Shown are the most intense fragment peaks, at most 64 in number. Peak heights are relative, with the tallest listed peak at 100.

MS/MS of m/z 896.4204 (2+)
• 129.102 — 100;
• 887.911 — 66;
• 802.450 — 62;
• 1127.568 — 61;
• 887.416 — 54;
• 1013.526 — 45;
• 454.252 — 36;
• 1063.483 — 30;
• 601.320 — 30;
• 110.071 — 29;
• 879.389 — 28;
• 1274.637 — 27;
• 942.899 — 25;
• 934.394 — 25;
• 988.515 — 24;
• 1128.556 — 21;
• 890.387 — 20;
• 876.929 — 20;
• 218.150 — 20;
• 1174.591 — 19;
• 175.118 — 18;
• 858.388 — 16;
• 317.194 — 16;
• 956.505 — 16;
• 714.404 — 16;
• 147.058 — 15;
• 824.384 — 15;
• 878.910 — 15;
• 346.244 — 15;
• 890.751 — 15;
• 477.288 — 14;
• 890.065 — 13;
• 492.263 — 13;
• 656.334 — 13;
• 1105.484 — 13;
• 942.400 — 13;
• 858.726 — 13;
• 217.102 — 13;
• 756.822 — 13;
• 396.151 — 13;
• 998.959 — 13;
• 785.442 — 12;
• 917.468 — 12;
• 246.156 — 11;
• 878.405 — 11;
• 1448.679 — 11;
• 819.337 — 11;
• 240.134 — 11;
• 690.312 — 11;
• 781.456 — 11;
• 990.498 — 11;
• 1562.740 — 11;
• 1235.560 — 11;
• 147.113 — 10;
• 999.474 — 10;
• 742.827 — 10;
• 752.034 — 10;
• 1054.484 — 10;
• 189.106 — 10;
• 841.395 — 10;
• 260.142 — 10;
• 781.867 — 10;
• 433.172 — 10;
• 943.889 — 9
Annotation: y(1) at 175.118; y(2) at 246.156; y(3) at 317.194; y(4) at 454.252; y(5) at 601.320; y(6) at 714.404; y(7) at 785.442; y(9) at 956.505; y(10) at 1013.526; y(11) at 1127.568; y(12) at 1274.637; y(13) at 1448.679; y(14) at 1562.740; y(14)++ at 781.867; precursor-H2O++ at 887.416; precursor-NH3++ at 887.911; immonium H at 110.071
Peptide: QTNC[Propionamide]FNGGNALFHAAR 90%
Modifications: propionamide on C4
Calculated monoisotopic mass: 1790.8271 Da
Error: -0.5 ppm
Protein's organism: Akkermansia muciniphila
Observed mass: 1790.826 Da

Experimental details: organism=Akkermansia muciniphila ATCC BAA-835. Sample conditions: strain: MucT (ATCC BAA-835); material: cells; medium: basal medium; treatment: vehicle control; time: 21 h. The protease here was trypsin. MS2 spectra: HCD, acquired on Orbitrap Exploris 480.